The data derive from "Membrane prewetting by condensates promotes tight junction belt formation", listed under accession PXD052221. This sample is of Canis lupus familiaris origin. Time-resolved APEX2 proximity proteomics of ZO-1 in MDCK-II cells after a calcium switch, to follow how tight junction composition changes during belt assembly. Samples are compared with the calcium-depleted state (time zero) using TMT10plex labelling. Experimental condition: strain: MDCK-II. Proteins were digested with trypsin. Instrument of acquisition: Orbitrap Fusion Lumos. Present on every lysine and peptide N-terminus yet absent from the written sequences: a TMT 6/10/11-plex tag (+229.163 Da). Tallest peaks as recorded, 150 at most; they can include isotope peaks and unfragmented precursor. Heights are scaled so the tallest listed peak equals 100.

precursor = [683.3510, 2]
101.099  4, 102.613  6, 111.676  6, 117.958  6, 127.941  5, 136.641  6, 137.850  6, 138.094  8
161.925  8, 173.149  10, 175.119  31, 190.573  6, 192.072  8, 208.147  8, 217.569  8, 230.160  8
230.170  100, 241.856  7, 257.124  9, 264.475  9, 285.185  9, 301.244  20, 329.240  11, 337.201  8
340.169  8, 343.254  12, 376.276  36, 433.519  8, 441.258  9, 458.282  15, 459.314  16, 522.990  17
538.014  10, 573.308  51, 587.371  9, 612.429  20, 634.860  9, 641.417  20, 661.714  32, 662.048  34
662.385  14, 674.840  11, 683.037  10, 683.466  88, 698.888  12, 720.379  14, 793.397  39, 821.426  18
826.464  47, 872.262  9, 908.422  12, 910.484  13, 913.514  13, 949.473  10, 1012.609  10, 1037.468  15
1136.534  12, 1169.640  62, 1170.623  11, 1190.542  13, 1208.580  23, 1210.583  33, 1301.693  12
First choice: VEDFTQNQR
Confidence in the match: 99%
Modified residues: only the fixed ones
Molecular formula: C55[13C]4H93N16[15N]O20
Mass error: -0.9 ppm
Bond coverage: 6 of 8
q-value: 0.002
From protein: DEAH-box helicase 37 (DHX37, A0A8C0TL89)
Position in protein: 407-415
Taxon: Canis lupus
Order not fixed by the main ion series: Q6-Q8
Identified fragments:
m/z 230.17: whole tag
m/z 573.31: b3
m/z 793.40: y6
m/z 175.12: y1
m/z 301.24: a1
m/z 821.43: b5
m/z 458.28: b2
m/z 1037.47: y8
m/z 720.38: b4
m/z 908.42: y7
m/z 329.24: b1
m/z 674.84: prec-NH3++